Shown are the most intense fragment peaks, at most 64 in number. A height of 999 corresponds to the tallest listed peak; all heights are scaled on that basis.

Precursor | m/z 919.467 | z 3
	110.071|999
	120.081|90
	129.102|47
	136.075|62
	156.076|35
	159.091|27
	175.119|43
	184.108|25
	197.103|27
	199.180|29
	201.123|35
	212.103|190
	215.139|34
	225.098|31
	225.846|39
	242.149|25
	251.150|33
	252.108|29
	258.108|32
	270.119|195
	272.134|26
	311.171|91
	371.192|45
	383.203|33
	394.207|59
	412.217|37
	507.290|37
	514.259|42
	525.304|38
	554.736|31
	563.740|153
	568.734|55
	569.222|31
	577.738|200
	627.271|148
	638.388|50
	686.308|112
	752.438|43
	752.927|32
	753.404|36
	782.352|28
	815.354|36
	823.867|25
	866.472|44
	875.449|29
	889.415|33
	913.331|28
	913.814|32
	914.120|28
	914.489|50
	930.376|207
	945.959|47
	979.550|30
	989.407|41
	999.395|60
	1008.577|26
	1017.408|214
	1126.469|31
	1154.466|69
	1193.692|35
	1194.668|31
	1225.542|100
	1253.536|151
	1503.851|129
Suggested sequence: RDLEGDEDSHVPNVTLLIQELIHN (confidence 99%)
PTMs: none; Molecular formula: C118H190N34O42; Calculated mass: 2755.3777 Da; Share of listed intensity explained: 80%; Backbone bonds with an ion: 13 of 23; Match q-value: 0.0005; Protein: Protein polybromo-1 (PBRM1, Q86U86); Residues: 761-784; Taxon: Homo sapiens; Peptide ends: one end was not made by the enzyme; Residues whose order the peaks leave open: R1-D2, L3-E4, G5-D6, P12-V14, T15-L16, I18-L21, H23-N24
Peak labels:
110.07,immonium H
184.11,b3-H2O++
197.10,internal SH-CO
201.12,internal VT
212.10,internal PN
215.14,internal TL
225.10,internal SH
242.15,internal IQ
251.15,internal IH
252.11,y2-H2O
258.11,internal QE
270.12,y2
272.13,b2
311.17,internal VPN
371.19,internal IQE
383.20,y3
412.22,internal PNVT
514.26,b4
525.30,internal PNVTL
568.73,b10-H2O++
569.22,b10-NH3++
577.74,b10++
627.27,b11++
638.39,internal PNVTLL
686.31,b6
782.35,b14++
815.35,b7
823.87,b15-H2O++
866.47,y7
889.42,b16++
930.38,b8
945.96,b17++
979.55,y8
989.41,a9
999.40,b9-H2O
1017.41,b9
1126.47,a10
1154.47,b10
1193.69,y10
1225.54,a11
1253.54,b11
1503.85,y13

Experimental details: The biological source of the sample is Homo sapiens. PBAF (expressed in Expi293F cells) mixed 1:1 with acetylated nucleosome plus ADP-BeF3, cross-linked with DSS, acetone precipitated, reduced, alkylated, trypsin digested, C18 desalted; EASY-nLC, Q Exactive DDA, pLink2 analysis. The sample: strain: Expi293F; material: purified recombinant PBAF complex bound to acetylated nucleosome; treatment: DSS cross-linking with ADP-BeF3. The peptides come from proteins digested with trypsin. Fragment spectra were generated by HCD and measured on Q Exactive.